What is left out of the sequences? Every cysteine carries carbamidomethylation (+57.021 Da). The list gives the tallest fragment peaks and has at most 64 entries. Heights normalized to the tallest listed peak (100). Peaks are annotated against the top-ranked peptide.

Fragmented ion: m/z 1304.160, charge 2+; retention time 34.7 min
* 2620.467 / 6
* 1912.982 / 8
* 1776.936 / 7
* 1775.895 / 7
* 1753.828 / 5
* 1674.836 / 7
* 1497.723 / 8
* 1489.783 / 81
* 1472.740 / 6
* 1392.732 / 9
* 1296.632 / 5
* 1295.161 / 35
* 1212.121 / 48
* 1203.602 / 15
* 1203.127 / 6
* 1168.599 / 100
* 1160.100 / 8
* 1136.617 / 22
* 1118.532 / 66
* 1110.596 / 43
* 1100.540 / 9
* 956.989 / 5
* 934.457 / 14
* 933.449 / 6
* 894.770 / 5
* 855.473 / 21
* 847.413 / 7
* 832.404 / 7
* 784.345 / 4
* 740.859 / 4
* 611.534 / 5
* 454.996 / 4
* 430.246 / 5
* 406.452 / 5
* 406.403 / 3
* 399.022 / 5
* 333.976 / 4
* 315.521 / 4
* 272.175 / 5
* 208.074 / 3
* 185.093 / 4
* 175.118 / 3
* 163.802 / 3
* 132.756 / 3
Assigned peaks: 175.118: y1 +R, 272.175: y2 +P, 430.246: y4 +SA, 855.473: y8, 1110.596: y11 +PSA, 1392.732: y14 +PGQ, 1489.783: y15 +P, 1674.836: y17 +GQ, 1775.895: y18 +T, 1912.982: y19 +H, 956.989: y19++, 1168.599: y23++, 1212.121: y24++ +S, 185.093: b2 +SP, 832.404: b8, 933.449: b9 +T, 1118.532: b11 +GQ, 1497.723: b15, 1472.740: y15-NH3, 1160.100: y23-NH3++, 1203.127: y24-H2O++, 1203.602: y24-NH3++, 1100.540: b11-H2O, 740.859: b15-NH3++, 1295.161: prec-H2O++
First choice: SPSPPTQHTGQPPGQPSAPSQLSAPR
Posterior probability: 90%
Modified residues: none | Monoisotopic mass: 2606.2837 Da | Matched intensity: 82% | Bonds covered: 12 of 25 | From protein: Rho GTPase-activating protein 17 (ARHGAP17, Q68EM7) | Residues: 674-699 | Organism: Homo sapiens | Observed mass: 2606.305 Da | Residues the ladder does not order: S1-P2, P4-Q7, G10-Q11, P13-Q15, P16-A18, P19-L22, S23-A24

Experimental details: Sample: Homo sapiens. Protein cleavage by trypsin. Fragmentation used: HCD.